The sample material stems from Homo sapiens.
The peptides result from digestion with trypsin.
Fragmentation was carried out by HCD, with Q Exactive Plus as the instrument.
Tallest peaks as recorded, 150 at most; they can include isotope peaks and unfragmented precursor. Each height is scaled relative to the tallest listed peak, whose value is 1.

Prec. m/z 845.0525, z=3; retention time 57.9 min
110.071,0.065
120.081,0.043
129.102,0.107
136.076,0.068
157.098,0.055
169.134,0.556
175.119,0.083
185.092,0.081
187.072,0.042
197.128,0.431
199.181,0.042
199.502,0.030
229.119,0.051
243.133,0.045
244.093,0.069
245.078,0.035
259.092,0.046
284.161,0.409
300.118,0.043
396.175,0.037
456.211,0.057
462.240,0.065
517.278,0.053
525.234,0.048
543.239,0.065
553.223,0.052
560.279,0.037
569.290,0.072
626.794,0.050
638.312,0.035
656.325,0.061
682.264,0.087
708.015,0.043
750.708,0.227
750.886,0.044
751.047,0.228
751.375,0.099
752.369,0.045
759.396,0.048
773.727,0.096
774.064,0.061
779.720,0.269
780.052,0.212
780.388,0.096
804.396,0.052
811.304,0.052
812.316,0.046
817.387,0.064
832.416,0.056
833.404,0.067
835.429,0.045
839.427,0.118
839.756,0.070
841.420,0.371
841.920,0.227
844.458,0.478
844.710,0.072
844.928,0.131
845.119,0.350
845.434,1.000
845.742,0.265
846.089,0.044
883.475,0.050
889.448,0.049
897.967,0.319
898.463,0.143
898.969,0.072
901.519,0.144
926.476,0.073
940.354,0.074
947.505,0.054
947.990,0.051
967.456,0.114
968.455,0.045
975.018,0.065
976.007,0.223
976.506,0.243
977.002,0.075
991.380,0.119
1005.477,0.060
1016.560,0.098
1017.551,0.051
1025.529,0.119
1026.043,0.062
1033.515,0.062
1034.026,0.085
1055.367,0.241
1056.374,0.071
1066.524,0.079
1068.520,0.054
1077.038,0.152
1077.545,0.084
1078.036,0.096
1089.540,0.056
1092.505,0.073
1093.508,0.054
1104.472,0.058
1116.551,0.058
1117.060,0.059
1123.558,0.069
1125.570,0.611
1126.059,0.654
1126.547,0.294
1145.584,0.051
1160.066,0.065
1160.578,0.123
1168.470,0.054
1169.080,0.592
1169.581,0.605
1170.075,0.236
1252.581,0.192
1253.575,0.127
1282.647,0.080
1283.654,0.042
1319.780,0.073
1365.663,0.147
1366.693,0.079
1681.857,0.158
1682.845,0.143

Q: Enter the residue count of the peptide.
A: Its length is 21 residues.

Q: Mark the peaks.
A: 1055.367 -> y(8), 1252.581 -> b(11), 1365.663 -> b(12), 1253.575 -> b(11) M+1, 991.380 -> y(8)-64, 967.456 -> b(8), 682.264 -> y(5), 175.119 -> y(1), 1066.524 -> b(9), 940.354 -> y(7), 1056.374 -> y(8) M+1, 1123.558 -> b(10), 136.076 -> imm. Y, 462.240 -> b(4), 1104.472 -> y(9)-64, 1168.470 -> y(9), 804.396 -> b(7), 553.223 -> y(4), 811.304 -> y(6), 626.794 -> b(11)^2+, 968.455 -> b(8) M+1, 120.081 -> imm. F

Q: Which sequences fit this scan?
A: KGEFVNEYVGELIDEEEC(cam)M(ox)AR
Confidence: 90%

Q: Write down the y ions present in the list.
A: y1, y4, y5, y6, y7, y8 and y9.

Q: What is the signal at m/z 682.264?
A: m/z 682.264 = y(5); the last 5 residues (ECMAR), charge 1+.